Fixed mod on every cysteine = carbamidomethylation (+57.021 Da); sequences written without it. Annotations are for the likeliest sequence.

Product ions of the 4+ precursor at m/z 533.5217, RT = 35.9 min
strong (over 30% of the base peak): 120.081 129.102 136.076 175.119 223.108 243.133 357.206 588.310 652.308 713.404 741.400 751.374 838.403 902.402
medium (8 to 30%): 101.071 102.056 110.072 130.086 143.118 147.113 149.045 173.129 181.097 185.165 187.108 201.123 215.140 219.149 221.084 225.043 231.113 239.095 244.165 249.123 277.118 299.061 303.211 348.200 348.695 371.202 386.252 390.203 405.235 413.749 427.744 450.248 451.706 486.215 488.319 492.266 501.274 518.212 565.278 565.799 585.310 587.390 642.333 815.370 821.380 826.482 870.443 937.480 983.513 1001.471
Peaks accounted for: y1 +R = 175.119, y2 +K = 303.211, y3 +M(+15.99) = 450.248, y4 +D = 565.278, y5 +S = 652.308, y6 +Y = 815.370, y7 +S = 902.402, y7^2+ = 451.706, y8 +V = 1001.471, y14^2+ = 838.403, b5 = 585.310, b6 +G = 642.333, b7 +V = 741.400, b7^2+ = 371.202, b8^2+ +I = 427.744, b9^2+ +E = 492.266, b10^2+ +F = 565.799, y3-CH4SO = 386.252, y4-CH4SO = 501.274, y5-CH4SO = 588.310, y6-CH4SO = 751.374, a7 = 713.404, int VS = 187.108, int IE-CO = 215.140, int IE = 243.133, int EF-CO = 249.123, int EF = 277.118, int IEF = 390.203, immonium E = 102.056, immonium F = 120.081, immonium Y = 136.076
First choice: GRKNEGVIEFVSYSDM(+15.99)KR
Certainty: 99%
Other contenders: none in contention
Mods: oxidation on M16
Protein's organism: Homo sapiens
Precursor neutral mass: 2130.058 Da

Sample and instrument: Organism: Homo sapiens. Conditions of this sample: material: primary fibroblasts; treatment: untreated control; extract: nuclear protein fraction; method: LC-MS/MS Q Exactive, data-dependent, label-free. Digest: trypsin. The spectra were recorded with HCD fragmentation.